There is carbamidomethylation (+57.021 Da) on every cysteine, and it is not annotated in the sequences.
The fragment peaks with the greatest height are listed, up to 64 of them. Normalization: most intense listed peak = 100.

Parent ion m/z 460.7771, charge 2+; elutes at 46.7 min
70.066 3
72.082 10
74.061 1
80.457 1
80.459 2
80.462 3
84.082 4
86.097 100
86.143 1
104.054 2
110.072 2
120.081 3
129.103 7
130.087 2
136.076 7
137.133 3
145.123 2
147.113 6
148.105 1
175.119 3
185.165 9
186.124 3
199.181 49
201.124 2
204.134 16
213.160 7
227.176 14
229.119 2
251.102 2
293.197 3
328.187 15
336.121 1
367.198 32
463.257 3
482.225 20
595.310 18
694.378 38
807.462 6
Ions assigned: 72.082 [imm. V] | 84.082 [imm. K-NH3] | 86.097 [imm. L/I] | 129.103 [y1-H2O+] | 130.087 [y1-NH3+] | 136.076 [imm. Y] | 147.113 [y1+] | 185.165 [IV-CO internal] | 186.124 [y2-H2O+] | 199.181 [a2+] | 201.124 [LD-CO internal] | 204.134 [y2+] | 213.160 [IV internal] | 227.176 [b2+] | 229.119 [LD internal] | 328.187 [VLD internal] | 336.121 [DYG internal] | 367.198 [y3+] | 482.225 [y4+] | 595.310 [y5+] | 694.378 [y6+] | 807.462 [y7+]
Best candidate: IIVLDYGK (99%)
PTMs: none | Formula: C44H73N9O12 | Mass error: +1.9 ppm | Intensity explained: 91% | Bond coverage: 7 of 7 | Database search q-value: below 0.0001 | Neutral mass: 919.540 Da

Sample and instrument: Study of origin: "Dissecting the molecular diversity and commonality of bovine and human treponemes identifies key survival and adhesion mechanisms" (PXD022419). Sample conditions: organism: Treponema phagedenis; material: cell pellet. Digestion enzyme: trypsin. MS instrument: Q Exactive.